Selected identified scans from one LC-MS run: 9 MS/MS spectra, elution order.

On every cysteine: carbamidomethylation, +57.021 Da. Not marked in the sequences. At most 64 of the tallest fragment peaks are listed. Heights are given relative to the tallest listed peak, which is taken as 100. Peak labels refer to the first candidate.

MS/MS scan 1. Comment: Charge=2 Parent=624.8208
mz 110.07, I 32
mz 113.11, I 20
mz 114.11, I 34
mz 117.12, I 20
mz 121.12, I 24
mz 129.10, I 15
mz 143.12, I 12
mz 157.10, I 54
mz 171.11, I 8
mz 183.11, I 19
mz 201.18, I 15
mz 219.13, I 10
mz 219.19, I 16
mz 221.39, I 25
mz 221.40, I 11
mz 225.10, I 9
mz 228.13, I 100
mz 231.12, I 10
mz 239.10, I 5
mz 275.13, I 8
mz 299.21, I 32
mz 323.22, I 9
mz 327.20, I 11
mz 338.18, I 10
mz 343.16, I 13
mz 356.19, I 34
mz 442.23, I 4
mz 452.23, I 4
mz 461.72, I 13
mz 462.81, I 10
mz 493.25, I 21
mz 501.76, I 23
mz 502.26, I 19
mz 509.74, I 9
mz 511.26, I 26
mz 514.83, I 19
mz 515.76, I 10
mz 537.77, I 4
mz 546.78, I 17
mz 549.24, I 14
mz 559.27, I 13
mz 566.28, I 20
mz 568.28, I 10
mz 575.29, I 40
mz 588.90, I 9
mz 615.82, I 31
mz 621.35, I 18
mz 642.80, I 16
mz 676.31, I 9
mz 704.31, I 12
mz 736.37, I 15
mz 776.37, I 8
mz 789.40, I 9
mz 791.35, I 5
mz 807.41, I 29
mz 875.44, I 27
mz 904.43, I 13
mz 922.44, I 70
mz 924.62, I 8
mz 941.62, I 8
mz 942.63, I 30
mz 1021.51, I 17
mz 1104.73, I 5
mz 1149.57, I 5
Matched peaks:
219.13,y2 +SL
356.19,y3 +H
493.25,y4 +H
621.35,y5 +K
736.37,y6 +D
807.41,y7 +A
922.44,y8 +D
461.72,y8 2+
1021.51,y9 +V
511.26,y9 2+
546.78,y10 2+ +A
1149.57,y11 +G
575.29,y11 2+
157.10,b2 +VG
228.13,b3 +A
327.20,b4 +V
442.23,b5 +D
515.76,b10 2+
559.27,b11 2+ +S
338.18,y3-H2O
789.40,y7-H2O
904.43,y8-H2O
502.26,y9-H2O 2+
537.77,y10-H2O 2+
566.28,y11-H2O 2+
875.44,b9-H2O
129.10,a2
299.21,a4
615.82,parent-H2O 2+
143.12,internal AV-CO
171.11,internal AV
225.10,internal HS
275.13,internal HH
343.16,internal GAVD
452.23,internal ADKH
110.07,immonium H
Proposed sequence: VGAVDADKHHSL [99%]
Modifications: none | Mass error: +1.0 ppm | Matched intensity: 66%

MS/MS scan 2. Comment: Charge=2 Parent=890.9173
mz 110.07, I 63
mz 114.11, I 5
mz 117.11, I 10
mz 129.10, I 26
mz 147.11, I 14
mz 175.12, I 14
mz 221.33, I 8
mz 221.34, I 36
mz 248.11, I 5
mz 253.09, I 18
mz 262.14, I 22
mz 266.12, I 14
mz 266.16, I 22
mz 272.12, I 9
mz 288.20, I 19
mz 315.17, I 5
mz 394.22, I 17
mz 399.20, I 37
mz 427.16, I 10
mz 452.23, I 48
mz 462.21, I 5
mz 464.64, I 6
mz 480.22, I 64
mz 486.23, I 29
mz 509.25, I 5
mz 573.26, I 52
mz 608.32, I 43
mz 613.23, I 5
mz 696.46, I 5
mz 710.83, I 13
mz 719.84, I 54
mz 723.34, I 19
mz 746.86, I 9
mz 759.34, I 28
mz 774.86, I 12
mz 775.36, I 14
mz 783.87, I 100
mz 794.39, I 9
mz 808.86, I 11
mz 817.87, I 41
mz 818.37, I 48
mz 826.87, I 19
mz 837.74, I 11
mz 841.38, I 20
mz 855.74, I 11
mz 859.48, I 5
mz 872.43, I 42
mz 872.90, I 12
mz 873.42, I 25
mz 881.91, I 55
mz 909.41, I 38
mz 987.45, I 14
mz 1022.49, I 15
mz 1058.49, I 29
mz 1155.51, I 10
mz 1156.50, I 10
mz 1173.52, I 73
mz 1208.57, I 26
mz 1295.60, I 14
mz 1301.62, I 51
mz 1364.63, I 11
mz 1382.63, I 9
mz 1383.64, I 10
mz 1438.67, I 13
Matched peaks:
147.11,y1 +K
262.14,y2 +D
399.20,y3 +H
486.23,y4 +S
573.26,y5 +S
759.34,y6 +W
872.43,y7 +L
987.45,y8 +D
1058.49,y9 +A
1173.52,y10 +D
1301.62,y11 +K
1438.67,y12 +H
719.84,y12 2+
783.87,y14 2+ +GA
841.38,y15 2+ +N[Deamidated]
272.12,b3 +VN[Deamidated]G
480.22,b5 +AH
608.32,b6 +K
723.34,b7 +D
794.39,b8 +A
909.41,b9 +D
1022.49,b10 +L
1208.57,b11 +W
1295.60,b12 +S
1382.63,b13 +S
817.87,b15 2+ +HD
129.10,y1-H2O
1155.51,y10-H2O
1156.50,y10-NH3
774.86,y14-H2O 2+
775.36,y14-NH3 2+
462.21,b5-H2O
1364.63,b13-H2O
808.86,b15-H2O 2+
452.23,a5
881.91,parent-H2O 2+
253.09,internal HD
266.12,internal GAH
266.16,internal HK
315.17,internal KDA
394.22,internal GAHK
427.16,internal SSHD
110.07,immonium H
818.37,b15 2+ isotope
1383.64,b13 isotope
Proposed sequence: VN[Deamidated]GAHKDADLWSSHDK [99%]
Modifications: deamidation on N2 | Mass error: +1.4 ppm | Matched intensity: 85%

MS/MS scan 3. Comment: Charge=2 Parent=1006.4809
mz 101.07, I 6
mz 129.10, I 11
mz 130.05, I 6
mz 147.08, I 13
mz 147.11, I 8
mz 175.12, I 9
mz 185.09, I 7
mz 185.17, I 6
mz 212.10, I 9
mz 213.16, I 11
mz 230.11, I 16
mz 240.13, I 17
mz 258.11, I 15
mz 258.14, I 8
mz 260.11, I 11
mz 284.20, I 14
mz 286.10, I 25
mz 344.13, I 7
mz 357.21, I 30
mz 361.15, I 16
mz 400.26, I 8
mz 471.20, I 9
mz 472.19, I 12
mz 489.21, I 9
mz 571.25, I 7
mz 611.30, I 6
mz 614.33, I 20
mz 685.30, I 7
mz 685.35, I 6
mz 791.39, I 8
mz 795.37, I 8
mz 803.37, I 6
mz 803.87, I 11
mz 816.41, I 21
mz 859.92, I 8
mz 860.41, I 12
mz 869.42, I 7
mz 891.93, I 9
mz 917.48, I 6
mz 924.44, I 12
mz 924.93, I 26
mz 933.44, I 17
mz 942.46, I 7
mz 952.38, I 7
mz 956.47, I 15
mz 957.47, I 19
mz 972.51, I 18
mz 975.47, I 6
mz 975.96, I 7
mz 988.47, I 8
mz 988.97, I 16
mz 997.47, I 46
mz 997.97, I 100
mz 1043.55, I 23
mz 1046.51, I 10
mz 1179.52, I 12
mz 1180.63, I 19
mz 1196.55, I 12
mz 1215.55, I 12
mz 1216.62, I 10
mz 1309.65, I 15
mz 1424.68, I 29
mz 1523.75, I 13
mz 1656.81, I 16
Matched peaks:
147.08,y1 +Q
816.41,y7
972.51,y8 +R
1043.55,y9 +A
1309.65,y11 +EH
1424.68,y12 +D
1523.75,y13 +V
891.93,y15 2+ +MQ
942.46,y16 2+ +T
230.11,b2 +QT
361.15,b3 +M
489.21,b4 +Q
1196.55,b10
933.44,b16 2+
130.05,y1-NH3
258.11,y2-H2O
212.10,b2-H2O
344.13,b3-NH3
471.20,b4-H2O
472.19,b4-NH3
571.25,b5-NH3
685.30,b6-H2O
952.38,b8-NH3
1179.52,b10-NH3
803.37,b14-H2O 2+
803.87,b14-NH3 2+
859.92,b15-H2O 2+
860.41,b15-NH3 2+
924.44,b16-H2O 2+
924.93,b16-NH3 2+
101.07,a1
997.47,parent-H2O 2+
997.97,parent-NH3 2+
260.11,internal MQ
Proposed sequence: QTMQVDEHARPQTTLEQ [99%]
Modifications: none | Mass error: +2.2 ppm | Matched intensity: 61%

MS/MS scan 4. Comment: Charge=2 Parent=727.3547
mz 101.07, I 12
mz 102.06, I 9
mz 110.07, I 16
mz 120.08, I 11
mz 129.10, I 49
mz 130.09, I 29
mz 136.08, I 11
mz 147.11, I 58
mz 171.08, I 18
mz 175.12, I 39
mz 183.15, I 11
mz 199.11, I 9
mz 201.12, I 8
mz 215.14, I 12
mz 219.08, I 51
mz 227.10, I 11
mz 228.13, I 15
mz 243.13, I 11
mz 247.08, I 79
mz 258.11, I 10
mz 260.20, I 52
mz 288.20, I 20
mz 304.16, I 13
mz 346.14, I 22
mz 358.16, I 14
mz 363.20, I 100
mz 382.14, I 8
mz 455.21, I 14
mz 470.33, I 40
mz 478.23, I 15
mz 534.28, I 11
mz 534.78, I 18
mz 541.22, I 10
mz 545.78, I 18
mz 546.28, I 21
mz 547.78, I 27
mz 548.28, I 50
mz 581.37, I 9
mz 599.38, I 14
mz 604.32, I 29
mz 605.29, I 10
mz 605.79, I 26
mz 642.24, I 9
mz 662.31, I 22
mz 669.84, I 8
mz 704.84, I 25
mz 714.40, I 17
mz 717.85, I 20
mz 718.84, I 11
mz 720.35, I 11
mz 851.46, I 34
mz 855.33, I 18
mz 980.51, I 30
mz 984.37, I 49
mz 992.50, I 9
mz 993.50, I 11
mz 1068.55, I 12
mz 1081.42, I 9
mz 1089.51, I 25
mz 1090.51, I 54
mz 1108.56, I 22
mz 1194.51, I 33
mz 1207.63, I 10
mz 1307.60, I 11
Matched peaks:
147.11,y1 +K
260.20,y2 +L
470.33,y4 +PI
599.38,y5 +E
714.40,y6 +D
851.46,y7 +H
980.51,y8 +E
1108.56,y9 +Q
1207.63,y10 +V
604.32,y10 2+
669.84,y11 2+ +M
247.08,b2 +DM
346.14,b3 +V
855.33,b7
984.37,b8 +E
1081.42,b9 +P
541.22,b9 2+
1194.51,b10 +I
1307.60,b11 +L
129.10,y1-H2O
130.09,y1-NH3
581.37,y5-H2O
545.78,y9-H2O 2+
546.28,y9-NH3 2+
219.08,a2
718.84,parent-NH3 2+
199.11,internal EP-CO
227.10,internal EP
228.13,internal VQ
258.11,internal QE
382.14,internal EHD
101.07,immonium Q
102.06,immonium E
110.07,immonium H
Proposed sequence: DMVQEHDEPILK [99%]
Modifications: none | Mass error: +2.0 ppm | Matched intensity: 56%

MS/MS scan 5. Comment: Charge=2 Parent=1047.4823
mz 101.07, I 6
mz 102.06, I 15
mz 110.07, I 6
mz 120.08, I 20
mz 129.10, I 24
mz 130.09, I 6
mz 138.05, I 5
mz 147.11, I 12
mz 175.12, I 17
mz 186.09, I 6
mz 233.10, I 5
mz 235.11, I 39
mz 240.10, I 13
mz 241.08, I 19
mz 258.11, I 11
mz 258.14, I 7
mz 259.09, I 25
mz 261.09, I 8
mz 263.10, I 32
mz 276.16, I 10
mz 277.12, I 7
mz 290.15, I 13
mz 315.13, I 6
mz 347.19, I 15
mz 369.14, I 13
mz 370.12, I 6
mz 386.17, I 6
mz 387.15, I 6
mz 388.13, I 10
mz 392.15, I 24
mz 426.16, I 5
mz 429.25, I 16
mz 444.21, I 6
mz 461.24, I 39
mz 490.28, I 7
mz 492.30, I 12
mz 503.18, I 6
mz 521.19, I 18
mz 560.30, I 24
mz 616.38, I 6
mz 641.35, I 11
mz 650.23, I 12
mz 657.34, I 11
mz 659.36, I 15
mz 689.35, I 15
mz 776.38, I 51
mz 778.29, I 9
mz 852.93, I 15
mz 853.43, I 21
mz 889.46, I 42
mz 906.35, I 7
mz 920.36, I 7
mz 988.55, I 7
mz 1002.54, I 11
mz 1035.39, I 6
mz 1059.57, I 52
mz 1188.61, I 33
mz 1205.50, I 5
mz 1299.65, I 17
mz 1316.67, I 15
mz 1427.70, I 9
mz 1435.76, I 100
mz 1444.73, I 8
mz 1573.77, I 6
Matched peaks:
147.11,y1 +K
276.16,y2 +E
347.19,y3 +A
461.24,y4 +N
560.30,y5 +V
689.35,y6 +E
776.38,y7 +S
889.46,y8 +L
1002.54,y9 +L
1059.57,y10 +G
1188.61,y11 +E
1316.67,y12 +Q
1444.73,y13 +Q
1573.77,y14 +E
263.10,b2 +DF
392.15,b3 +E
521.19,b4 +E
650.23,b5 +E
778.29,b6 +Q
906.35,b7 +Q
1035.39,b8 +E
1205.50,b10 +GL
129.10,y1-H2O
130.09,y1-NH3
258.14,y2-H2O
444.21,y4-NH3
1299.65,y12-NH3
1427.70,y13-NH3
503.18,b4-H2O
235.11,a2
186.09,internal NA
240.10,internal EQ-H2O
241.08,internal EE-H2O
258.11,internal EQ
259.09,internal EE
277.12,internal FE
315.13,internal QEG
369.14,internal EEQ-H2O
370.12,internal EEE-H2O
386.17,internal EQQ
387.15,internal EEQ
388.13,internal EEE
101.07,immonium Q
102.06,immonium E
120.08,immonium F
Proposed sequence: DFEEEQQEGLLSEVNAEK [99%]
Modifications: none | Mass error: +3.0 ppm | Matched intensity: 72%

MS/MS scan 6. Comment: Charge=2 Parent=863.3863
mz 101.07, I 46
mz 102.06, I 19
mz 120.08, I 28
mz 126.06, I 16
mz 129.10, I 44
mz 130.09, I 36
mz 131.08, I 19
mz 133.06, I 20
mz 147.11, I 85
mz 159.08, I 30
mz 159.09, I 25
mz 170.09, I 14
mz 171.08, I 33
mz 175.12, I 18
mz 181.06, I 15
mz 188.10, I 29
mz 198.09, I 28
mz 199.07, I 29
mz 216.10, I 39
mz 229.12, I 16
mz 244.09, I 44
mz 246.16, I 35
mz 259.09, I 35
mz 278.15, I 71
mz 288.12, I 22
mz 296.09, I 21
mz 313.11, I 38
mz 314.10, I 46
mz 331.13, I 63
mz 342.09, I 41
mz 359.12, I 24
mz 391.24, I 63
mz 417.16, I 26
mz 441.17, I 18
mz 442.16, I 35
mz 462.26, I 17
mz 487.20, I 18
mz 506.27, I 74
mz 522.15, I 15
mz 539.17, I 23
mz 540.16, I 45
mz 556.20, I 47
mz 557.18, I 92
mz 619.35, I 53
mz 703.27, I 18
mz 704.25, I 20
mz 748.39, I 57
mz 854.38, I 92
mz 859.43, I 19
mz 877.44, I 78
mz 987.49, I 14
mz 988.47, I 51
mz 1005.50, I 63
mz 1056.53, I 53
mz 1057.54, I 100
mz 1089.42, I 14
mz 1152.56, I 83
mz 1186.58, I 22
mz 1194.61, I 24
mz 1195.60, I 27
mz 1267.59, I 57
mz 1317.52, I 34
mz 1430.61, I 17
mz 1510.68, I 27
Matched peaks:
147.11,y1 +K
278.15,y2 +M
391.24,y3 +L
506.27,y4 +D
619.35,y5 +L
748.39,y6 +E
877.44,y7 +E
1005.50,y8 +Q
1152.56,y9 +F
1267.59,y10 +D
1510.68,y12 +DQ
216.10,b2 +QS
331.13,b3 +D
129.10,y1-H2O
130.09,y1-NH3
859.43,y7-H2O
987.49,y8-H2O
988.47,y8-NH3
198.09,b2-H2O
199.07,b2-NH3
313.11,b3-H2O
314.10,b3-NH3
441.17,b4-H2O
442.16,b4-NH3
556.20,b5-H2O
557.18,b5-NH3
703.27,b6-H2O
704.25,b6-NH3
1089.42,b9-H2O
1317.52,b11-H2O
1430.61,b12-H2O
101.07,a1
188.10,a2
854.38,parent-H2O 2+
229.12,internal LD
244.09,internal DQ
259.09,internal EE
359.12,internal DQD
487.20,internal EELD
102.06,immonium E
120.08,immonium F
Proposed sequence: QSDQDFQEELDLMK [99%]
Modifications: none | Mass error: +1.0 ppm | Matched intensity: 73%

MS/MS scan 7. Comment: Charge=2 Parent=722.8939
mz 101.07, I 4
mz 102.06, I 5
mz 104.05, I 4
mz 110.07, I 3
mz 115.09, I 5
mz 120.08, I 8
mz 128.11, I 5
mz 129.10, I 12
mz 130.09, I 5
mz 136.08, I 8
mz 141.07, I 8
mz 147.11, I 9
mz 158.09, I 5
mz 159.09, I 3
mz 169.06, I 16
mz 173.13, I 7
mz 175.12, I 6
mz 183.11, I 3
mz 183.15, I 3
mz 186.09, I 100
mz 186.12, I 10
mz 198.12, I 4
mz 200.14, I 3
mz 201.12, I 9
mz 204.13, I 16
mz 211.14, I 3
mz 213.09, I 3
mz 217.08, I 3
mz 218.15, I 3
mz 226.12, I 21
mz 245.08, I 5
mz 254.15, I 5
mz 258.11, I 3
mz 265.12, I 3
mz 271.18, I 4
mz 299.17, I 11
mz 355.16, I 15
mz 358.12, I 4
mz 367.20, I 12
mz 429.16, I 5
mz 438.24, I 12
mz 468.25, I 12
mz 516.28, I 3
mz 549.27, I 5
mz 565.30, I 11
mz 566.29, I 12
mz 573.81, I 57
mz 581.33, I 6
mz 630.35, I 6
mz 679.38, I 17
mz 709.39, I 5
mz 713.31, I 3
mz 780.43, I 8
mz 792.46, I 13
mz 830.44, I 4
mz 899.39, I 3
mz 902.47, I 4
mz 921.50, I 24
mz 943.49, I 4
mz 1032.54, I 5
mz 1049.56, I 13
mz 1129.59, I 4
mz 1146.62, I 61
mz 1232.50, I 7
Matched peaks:
147.11,y1 +K
204.13,y2 +G
367.20,y3 +Y
438.24,y4 +A
566.29,y5 +Q
679.38,y6 +L
792.46,y7 +L
921.50,y8 +E
1049.56,y9 +Q
1146.62,y10 +P
573.81,y10 2+
630.35,y11 2+ +L
186.09,b2 +AN
299.17,b3 +L
129.10,y1-H2O
130.09,y1-NH3
186.12,y2-H2O
549.27,y5-NH3
1032.54,y9-NH3
516.28,y9-H2O 2+
1129.59,y10-NH3
565.30,y10-NH3 2+
169.06,b2-NH3
158.09,a2
271.18,a3
183.15,internal LP-CO
198.12,internal PQ-CO
211.14,internal LP
226.12,internal PQ
258.11,internal QE
355.16,internal PQE
468.25,internal LPQE
581.33,internal PQELL
709.39,internal PQELLQ
101.07,immonium Q
102.06,immonium E
136.08,immonium Y
Proposed sequence: ANLPQELLQAYGK [99%]
Modifications: none | Mass error: +0.7 ppm | Matched intensity: 81%

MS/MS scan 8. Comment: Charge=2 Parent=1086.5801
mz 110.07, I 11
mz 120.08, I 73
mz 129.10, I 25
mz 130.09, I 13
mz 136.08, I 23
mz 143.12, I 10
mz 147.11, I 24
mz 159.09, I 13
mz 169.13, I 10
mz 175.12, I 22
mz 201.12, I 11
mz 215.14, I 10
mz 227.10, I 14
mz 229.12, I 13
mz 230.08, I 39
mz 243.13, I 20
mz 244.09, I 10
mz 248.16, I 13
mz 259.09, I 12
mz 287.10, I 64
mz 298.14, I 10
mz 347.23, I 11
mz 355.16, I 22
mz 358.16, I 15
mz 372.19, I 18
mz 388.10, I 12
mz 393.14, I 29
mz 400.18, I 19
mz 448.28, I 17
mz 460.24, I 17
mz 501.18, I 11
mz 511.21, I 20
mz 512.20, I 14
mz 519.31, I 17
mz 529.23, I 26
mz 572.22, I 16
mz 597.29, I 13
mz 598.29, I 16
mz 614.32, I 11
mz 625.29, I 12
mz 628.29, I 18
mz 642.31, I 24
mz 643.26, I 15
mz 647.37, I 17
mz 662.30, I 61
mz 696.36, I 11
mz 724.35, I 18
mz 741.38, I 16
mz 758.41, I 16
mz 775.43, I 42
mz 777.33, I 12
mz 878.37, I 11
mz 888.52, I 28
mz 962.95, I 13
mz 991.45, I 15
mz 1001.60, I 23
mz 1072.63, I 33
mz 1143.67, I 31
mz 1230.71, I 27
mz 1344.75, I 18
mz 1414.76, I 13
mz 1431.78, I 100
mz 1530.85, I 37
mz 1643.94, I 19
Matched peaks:
147.11,y1 +K
347.23,y3 +TV
448.28,y4 +T
519.31,y5 +A
647.37,y6 +Q
775.43,y7 +Q
888.52,y8 +I
1001.60,y9 +L
1072.63,y10 +A
1143.67,y11 +A
1230.71,y12 +S
1344.75,y13 +N
1431.78,y14 +S
1530.85,y15 +V
1643.94,y16 +L
287.10,b3 +GND
400.18,b4 +I
529.23,b5 +E
642.31,b6 +L
741.38,b7 +V
129.10,y1-H2O
130.09,y1-NH3
758.41,y7-NH3
1414.76,y14-NH3
511.21,b5-H2O
512.20,b5-NH3
625.29,b6-NH3
724.35,b7-NH3
372.19,a4
614.32,a6
201.12,internal TV
215.14,internal IE-CO
229.12,internal DI
230.08,internal ND
243.13,internal IE
358.16,internal DIE
Proposed sequence: GNDIELVSNSAALIQQATTVK [99%]
Modifications: none | Mass error: +1.0 ppm | Matched intensity: 63%
Likely also present: GLFDEEMNEILTDPSDDTK (2+), giving y2 248.16, y6 662.30, y7 777.33, y8 878.37, y9 991.45

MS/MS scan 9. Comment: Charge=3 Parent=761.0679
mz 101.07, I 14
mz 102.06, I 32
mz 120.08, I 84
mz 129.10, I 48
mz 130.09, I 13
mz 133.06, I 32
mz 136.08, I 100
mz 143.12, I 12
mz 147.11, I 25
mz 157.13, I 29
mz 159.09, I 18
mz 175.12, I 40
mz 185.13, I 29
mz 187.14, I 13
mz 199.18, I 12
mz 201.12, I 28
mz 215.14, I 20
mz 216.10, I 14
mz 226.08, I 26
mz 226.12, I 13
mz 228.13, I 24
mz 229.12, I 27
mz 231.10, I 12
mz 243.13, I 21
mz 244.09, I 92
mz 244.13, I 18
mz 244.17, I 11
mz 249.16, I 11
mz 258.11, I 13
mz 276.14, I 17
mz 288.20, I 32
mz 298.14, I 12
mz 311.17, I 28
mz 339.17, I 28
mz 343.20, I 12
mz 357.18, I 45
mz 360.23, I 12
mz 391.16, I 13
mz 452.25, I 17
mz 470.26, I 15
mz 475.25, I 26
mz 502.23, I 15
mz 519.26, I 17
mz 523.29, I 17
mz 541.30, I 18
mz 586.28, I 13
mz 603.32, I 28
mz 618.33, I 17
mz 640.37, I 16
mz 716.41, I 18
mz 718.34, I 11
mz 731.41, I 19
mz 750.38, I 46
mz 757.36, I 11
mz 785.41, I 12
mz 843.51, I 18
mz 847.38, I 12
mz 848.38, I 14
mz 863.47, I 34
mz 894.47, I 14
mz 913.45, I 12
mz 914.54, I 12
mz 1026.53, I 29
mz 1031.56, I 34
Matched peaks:
133.06,y1 +N
360.23,y3 +KV
475.25,y4 +D
750.38,y6 +FQ
863.47,y7 +I
1026.53,y8 +Y
244.09,b2 +EN
357.18,b3 +I
470.26,b4 +I
541.30,b5 +A
640.37,b6 +V
343.20,y3-NH3
586.28,y5-NH3
618.33,y10-H2O 2+
226.08,b2-H2O
339.17,b3-H2O
452.25,b4-H2O
523.29,b5-H2O
102.06,a1
216.10,a2
157.13,internal IA-CO
185.13,internal IA
228.13,internal NI
244.13,internal DK
276.14,internal FQ
391.16,internal FQD
519.26,internal FQDK
101.07,immonium Q
120.08,immonium F
136.08,immonium Y
Proposed sequence: ENIIAVATTNNLYIFQDKVN via the M+1 peak [90%]
Modifications: none | Matched intensity: 58%

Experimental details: Species: Homo sapiens. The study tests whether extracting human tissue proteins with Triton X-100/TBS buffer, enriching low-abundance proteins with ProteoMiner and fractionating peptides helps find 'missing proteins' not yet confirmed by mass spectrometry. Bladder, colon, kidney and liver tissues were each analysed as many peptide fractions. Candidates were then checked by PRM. Recorded for this sample: material: kidney tissue; method: LC-MS/MS, Q Exactive HF. Precursor fragmentation: HCD.